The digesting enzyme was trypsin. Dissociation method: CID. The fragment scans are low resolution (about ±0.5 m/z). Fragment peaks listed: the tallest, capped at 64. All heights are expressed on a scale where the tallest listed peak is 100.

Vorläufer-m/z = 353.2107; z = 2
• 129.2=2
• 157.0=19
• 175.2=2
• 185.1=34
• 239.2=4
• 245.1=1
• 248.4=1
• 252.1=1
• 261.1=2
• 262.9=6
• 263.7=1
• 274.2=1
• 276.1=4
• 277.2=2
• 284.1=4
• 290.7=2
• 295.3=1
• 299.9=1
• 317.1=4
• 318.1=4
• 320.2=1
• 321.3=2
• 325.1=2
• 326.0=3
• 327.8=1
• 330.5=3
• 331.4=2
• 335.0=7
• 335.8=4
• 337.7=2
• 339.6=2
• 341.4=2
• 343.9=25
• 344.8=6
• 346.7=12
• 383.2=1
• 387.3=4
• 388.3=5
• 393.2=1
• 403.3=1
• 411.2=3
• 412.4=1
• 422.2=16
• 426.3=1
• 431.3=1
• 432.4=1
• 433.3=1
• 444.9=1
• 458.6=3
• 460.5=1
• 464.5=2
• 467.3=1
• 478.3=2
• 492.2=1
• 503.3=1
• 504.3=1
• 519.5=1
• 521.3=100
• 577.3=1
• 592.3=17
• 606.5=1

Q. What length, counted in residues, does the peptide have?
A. 7 residues.

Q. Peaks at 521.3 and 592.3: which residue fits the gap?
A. A residue mass of 71.0, that of alanine (A), matches the observed gap of 71.0.

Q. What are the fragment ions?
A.
- 157.0: a2
- 185.1: b2
- 284.1: b3
- 317.1: y3-H2O
- 343.9: parent-H2O^2
- 422.2: y4
- 521.3: y5
- 592.3: y6

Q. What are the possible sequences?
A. LAVSSTK
How sure: very strong, 99%

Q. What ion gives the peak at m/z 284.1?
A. The m/z 284.1 peak is b3, meaning the first 3 residues (LAV), charge 1+.

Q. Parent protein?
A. 3-oxoacyl-[acyl-carrier-protein] synthase 2 (fabF, O34340), residues 329 to 335.

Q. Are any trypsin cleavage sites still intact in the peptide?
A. Missed sites: 0.